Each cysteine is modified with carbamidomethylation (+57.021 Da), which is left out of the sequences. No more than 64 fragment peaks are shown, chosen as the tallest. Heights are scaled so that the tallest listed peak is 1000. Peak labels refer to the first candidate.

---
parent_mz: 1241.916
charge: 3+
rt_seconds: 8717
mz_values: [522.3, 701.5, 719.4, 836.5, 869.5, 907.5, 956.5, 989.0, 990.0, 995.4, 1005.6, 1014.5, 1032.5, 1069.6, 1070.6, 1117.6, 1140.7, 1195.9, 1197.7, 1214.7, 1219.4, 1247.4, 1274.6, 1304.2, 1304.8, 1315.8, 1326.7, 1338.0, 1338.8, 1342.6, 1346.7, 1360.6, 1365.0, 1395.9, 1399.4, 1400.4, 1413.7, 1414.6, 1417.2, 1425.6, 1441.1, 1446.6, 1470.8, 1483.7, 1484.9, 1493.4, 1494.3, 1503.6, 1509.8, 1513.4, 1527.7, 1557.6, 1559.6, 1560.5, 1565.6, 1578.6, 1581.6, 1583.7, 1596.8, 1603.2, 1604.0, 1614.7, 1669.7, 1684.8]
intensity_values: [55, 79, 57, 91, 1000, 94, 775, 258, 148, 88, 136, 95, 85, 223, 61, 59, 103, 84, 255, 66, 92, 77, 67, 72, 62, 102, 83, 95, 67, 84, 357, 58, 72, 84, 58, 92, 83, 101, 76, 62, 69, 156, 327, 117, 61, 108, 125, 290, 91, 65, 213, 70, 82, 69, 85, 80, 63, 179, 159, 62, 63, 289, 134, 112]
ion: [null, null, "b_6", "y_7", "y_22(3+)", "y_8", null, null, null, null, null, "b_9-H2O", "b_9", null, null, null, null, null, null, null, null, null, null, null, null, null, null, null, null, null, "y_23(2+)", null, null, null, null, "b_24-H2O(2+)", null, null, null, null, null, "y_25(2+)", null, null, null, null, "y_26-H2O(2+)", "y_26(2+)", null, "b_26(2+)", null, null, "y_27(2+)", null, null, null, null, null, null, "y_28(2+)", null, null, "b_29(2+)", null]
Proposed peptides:
#1 YFAHSILTVSEEEWNTGETYTCVVAHEALPNR (0.85)
#2 something else (0.15)
Modifications: only the fixed ones
Formula: C165H243N43O54S
Share of listed intensity explained: 32%
Cleavages seen: 10 of 31
Precursor neutral mass: 3722.726 Da
Order not shown by the fragments: Y1-H4, T8-V9, E11-V24, E27-L29, P30-R32

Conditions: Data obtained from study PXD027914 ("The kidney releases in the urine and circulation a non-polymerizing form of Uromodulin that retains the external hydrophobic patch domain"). Material from Homo sapiens was analysed. Protein cleavage by trypsin. For these spectra the fragmentation method was CID. Fragments were measured at unit resolution, so match them within 0.5 m/z.